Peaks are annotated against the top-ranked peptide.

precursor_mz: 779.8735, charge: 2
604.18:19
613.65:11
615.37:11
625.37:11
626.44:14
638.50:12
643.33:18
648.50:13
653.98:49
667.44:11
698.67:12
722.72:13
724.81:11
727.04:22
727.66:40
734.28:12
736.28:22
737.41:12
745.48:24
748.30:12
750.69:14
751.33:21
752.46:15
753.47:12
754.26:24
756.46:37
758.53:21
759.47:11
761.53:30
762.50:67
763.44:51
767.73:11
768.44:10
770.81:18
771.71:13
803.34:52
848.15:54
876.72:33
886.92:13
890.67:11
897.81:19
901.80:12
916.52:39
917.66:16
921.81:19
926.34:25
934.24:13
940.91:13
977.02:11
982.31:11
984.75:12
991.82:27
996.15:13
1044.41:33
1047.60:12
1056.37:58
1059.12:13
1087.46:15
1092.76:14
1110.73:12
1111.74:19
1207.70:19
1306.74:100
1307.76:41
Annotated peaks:
- 1306.74: b12
- 803.34: b8
- 1307.76: b12 iso1
- 916.52: b9
- 756.46: y6
- 1044.41: b10
- 926.34: y8
- 1207.70: b11 or y11-18
- 643.33: y5
- 770.81: parent-18^2
- 917.66: b9 iso1
- 1110.73: y10
- 615.37: b6-18
- 625.37: y5-18
Possible identities:
1. EGFDPSGLIQYVFS [secure, 99%]
Precursor error: -1.7 ppm
Cleavages seen: 6 of 13
Source protein: Gamma-DL-glutamyl hydrolase (pgdS, P96740)
Protein positions: 60-73
Taxon: Bacillus subtilis
Measured neutral mass: 1557.732 Da
Termini: one end was not made by the enzyme

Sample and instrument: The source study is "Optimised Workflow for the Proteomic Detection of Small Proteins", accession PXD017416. The analysed material came from Bacillus subtilis subsp. subtilis str. 168. The sample: strain: 168 trp+; material: cells (intracellular proteins); extract: Lys-C digest; method: LTQ Orbitrap Elite, CID. Dissociation method: CID. Expect fragment mass errors of up to 0.5 m/z.